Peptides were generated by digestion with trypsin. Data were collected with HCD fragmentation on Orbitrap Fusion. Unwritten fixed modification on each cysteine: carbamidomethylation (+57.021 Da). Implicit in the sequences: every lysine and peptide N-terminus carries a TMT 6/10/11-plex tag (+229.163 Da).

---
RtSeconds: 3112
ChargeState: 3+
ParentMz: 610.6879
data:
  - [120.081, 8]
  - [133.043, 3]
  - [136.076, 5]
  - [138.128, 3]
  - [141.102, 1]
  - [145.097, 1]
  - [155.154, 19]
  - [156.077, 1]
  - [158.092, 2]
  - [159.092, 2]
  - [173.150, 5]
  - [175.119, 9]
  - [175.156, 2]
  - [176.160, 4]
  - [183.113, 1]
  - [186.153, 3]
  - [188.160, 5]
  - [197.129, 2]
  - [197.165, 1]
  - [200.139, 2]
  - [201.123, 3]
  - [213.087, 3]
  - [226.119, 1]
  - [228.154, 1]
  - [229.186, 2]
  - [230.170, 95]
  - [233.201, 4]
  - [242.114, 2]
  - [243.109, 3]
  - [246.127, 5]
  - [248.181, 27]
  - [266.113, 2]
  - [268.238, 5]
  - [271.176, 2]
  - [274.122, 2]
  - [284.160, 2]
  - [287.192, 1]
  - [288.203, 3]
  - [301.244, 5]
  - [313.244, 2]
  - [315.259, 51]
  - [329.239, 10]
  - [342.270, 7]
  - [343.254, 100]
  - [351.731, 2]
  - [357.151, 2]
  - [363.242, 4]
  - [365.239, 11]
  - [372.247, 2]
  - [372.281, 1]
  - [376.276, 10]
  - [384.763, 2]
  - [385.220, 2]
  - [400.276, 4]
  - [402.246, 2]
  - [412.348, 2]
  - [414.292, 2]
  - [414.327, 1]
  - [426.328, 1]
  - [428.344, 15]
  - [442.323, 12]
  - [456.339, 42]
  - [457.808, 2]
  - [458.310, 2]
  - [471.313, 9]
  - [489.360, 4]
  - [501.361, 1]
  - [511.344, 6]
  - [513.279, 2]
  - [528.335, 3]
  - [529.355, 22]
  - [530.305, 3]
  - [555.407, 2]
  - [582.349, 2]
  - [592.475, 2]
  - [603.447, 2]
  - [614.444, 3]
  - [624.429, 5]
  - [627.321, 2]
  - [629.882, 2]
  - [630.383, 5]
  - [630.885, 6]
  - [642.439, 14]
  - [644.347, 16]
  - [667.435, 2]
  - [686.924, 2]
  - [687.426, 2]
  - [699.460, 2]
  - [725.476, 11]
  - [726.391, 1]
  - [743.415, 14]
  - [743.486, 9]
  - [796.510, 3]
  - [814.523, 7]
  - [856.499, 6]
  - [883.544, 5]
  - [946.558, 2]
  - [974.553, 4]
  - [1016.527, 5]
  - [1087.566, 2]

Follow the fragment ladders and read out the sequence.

The neutral mass is 1829.042 Da for the 3+ precursor at m/z 610.6879.

y ladder, starting at 19.018 for water plus a proton, read from the C-terminus:
y1 175.119: +156.101 = R
y2 288.203: +113.084 = L/I
y3 402.246: +114.043 = N
y4 530.305: +128.059 = Q
y5 644.347: +114.042 = N
y6 743.415: +99.068 = V
y7 856.499: +113.084 = L/I
y8 1016.527: +160.028 = C(+57.02)
y9 1087.566: +71.039 = A
Delta (MH+ - last y): 742.48 = a gap, left open

Stepping through the b ions from the N-terminus, beginning from a proton (1.007):
b1 329.239: +328.232 = V with the terminal +229.16
b2 442.323: +113.084 = L/I
b3 529.355: +87.032 = S
b4 642.439: +113.084 = L/I
b5 743.486: +101.047 = T
b6 814.523: +71.037 = A
b7 974.553: +160.030 = C(+57.02)

Calculated mass 1829.040 Da; matched peptide VISLTACLVNQNLR. The ladders do not distinguish L from I.

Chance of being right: 99%
Ions assigned:
- C(cam) immonium, 133.04
- y_1-NH3+, 158.09
- y_1+, 175.12
- intact tag, 230.17
- y_2-NH3+, 271.18
- y_2+, 288.20
- a_1+, 301.24
- b_1+, 329.24
- int(NQN), 357.15
- y_3-NH3+, 385.22
- y_3+, 402.25
- a_2+, 414.33
- b_2+, 442.32
- a_3+, 501.36
- b_3-H2O+, 511.34
- y_4-NH3+, 513.28
- b_3+, 529.36
- y_4+, 530.31
- a_4+, 614.44
- b_4-H2O+, 624.43
- y_5-NH3+, 627.32
- b_4+, 642.44
- y_5+, 644.35
- b_5-H2O+, 725.48
- y_6-NH3+, 726.39
- y_6+, 743.42
- b_5+, 743.49
- b_6-H2O+, 796.51
- b_6+, 814.52
- y_7+, 856.50
- a_7+, 946.56
- b_7+, 974.55
- y_8+, 1016.53
- y_9+, 1087.57